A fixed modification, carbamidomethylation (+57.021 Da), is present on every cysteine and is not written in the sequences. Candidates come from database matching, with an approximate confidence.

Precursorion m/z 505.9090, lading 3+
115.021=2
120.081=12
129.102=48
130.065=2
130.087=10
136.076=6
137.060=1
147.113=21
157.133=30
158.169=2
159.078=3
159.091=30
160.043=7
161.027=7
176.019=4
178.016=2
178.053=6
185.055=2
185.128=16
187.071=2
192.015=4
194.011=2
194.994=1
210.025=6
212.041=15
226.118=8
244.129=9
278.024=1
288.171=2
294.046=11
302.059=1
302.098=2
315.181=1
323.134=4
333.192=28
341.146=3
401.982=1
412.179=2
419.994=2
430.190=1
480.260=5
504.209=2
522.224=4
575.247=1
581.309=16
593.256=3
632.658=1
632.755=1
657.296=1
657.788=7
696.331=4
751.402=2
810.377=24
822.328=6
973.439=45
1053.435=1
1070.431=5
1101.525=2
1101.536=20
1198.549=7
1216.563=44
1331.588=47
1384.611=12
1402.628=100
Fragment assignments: y1 +K at 147.113 | y2 +W at 333.192 | y3 +F at 480.260 | y4 +T at 581.309 | y5 +D at 696.331 | y6 +N at 810.377 | y7 +Y at 973.439 | y8 +K at 1101.536 | y9 +D at 1216.563 | y10 +D at 1331.588 | y11 +A at 1402.628 | b2 +IA at 185.128 | y1-H2O at 129.102 | y1-NH3 at 130.087 | y2-H2O at 315.181 | y9-H2O at 1198.549 | y10-H2O++ at 657.296 | y10-NH3++ at 657.788 | y11-H2O at 1384.611 | a2 at 157.133 | int AD-CO at 159.078 | int AD at 187.071 | int DK at 244.129 | int ADD at 302.098 | int ADDK at 430.190 | imm(F) at 120.081 | imm(Y) at 136.076 | imm(W) at 159.091
Top candidate: IADDKYNDTFWK
Confidence: confident, 99%
Other possibilities: none close
Formula: C70H98N16O22; Calculated monoisotopic mass: 1514.7042 Da; Cleavages seen: 11 of 11; From protein: Endoplasmin (HSP90B1, P14625); Location: 475-486; Protein's organism: Homo sapiens; Order not fixed by the main ion series: none

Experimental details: The sample under study is from Homo sapiens. Conditions of this sample: strain: HEK293; material: nuclear extract; extract: biotinylated RNA oligonucleotide pull-down. Proteins were proteolysed with trypsin. These spectra were measured on Q Exactive. Charge deconvolution was applied to those fragments whose charge was readable.